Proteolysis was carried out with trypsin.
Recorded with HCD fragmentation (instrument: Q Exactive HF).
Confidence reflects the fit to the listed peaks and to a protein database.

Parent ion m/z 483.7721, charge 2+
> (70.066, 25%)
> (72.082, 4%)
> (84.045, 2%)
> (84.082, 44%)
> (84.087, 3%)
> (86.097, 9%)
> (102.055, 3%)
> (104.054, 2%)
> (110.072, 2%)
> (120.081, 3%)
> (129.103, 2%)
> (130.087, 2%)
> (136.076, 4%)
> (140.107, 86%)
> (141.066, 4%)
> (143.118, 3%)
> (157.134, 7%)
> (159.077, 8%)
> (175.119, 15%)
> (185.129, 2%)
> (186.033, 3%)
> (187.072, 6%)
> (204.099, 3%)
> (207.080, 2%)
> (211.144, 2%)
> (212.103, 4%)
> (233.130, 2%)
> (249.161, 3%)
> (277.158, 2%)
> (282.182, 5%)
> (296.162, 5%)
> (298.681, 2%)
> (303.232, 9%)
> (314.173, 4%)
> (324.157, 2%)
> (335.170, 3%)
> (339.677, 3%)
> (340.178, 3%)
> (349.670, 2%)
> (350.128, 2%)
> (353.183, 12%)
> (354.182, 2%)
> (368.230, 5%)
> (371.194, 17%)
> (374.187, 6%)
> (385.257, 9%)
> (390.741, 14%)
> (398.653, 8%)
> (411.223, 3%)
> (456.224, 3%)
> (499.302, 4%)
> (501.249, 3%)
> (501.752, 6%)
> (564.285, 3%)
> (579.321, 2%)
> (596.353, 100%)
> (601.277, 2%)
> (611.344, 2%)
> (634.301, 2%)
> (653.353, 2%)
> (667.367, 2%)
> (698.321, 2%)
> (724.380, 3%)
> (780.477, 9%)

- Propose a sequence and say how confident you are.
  {"GEK(prop)PNPLR": "90%"}

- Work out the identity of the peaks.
  70.07 (immonium P), 84.05 (immonium E-H2O), 86.10 (immonium L/I), 102.06 (immonium E), 159.08 (a2), 175.12 (y1), 187.07 (b2), 211.14 (internal-PL), 212.10 (internal-PN), 282.18 (internal-K(prop)P), 296.16 (internal-EK(prop)-H2O), 298.68 (y5 2+), 314.17 (internal-EK(prop)), 340.18 (b6 2+), 353.18 (b3-H2O), 368.23 (y3-NH3), 371.19 (b3), 385.26 (y3), 390.74 (y6 2+), 411.22 (internal-EK(prop)P), 499.30 (y4), 564.29 (b5-H2O), 579.32 (y5-NH3), 596.35 (y5), 780.48 (y6)